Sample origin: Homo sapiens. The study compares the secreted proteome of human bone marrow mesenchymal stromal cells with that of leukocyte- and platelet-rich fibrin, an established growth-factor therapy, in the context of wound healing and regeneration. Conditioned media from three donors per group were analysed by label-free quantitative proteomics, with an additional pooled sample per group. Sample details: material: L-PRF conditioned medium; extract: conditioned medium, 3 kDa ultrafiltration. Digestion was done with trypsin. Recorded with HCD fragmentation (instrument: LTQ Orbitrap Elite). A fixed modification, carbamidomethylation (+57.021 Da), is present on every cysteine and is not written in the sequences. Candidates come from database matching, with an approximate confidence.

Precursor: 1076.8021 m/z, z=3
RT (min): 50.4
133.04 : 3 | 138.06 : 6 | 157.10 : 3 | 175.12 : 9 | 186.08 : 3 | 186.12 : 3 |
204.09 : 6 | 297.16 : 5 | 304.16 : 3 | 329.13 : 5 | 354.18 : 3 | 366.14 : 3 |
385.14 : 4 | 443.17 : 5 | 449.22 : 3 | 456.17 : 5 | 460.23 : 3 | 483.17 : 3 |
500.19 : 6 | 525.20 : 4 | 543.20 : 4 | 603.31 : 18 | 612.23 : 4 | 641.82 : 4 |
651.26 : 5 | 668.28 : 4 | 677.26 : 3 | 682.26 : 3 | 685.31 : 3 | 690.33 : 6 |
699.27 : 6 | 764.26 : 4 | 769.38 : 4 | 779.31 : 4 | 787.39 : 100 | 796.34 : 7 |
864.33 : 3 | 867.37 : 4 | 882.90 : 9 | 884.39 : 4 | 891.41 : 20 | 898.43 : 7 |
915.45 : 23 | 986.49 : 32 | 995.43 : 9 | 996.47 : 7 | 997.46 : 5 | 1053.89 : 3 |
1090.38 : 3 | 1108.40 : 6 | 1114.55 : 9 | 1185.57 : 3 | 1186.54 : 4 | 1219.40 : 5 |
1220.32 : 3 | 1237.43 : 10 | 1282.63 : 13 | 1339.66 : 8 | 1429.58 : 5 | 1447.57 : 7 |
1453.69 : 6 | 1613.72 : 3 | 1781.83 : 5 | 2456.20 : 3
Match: EGSEASSSEEDEPLPACNGPAQAQPSPTTER (99%)
Mods: only the fixed ones | Molecular formula: C129H202N38O57S | Calculated mass: 3227.3797 Da | Error: +1.5 ppm | Backbone bonds with an ion: 17 of 30 | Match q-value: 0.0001 | Organism: Homo sapiens
What each peak is: 133.04: C(cam) immonium | 175.12: y1 | 297.16: internal-PAQ | 304.16: y2 | 329.13: internal-PAC | 385.14: b4-H2O | 443.17: internal-PACN | 449.22: y8-H2O++ | 456.17: b5-H2O | 500.19: internal-PACNG | 543.20: b6-H2O | 603.31: y5 | 641.82: y12++ | 690.33: y6 | 769.38: y7-H2O | 787.39: y7 | 864.33: b9 | 882.90: y17-NH3++ | 891.41: y17++ | 898.43: y8-NH3 | 915.45: y8 | 986.49: y9 | 996.47: y19++ | 1090.38: b11-H2O | 1108.40: b11 | 1114.55: y10 | 1185.57: y11 | 1219.40: b12-H2O | 1237.43: b12 | 1282.63: y12 | 1339.66: y13 | 1429.58: b14-H2O | 1447.57: b14 | 1453.69: y14 | 1613.72: y15 | 1781.83: y17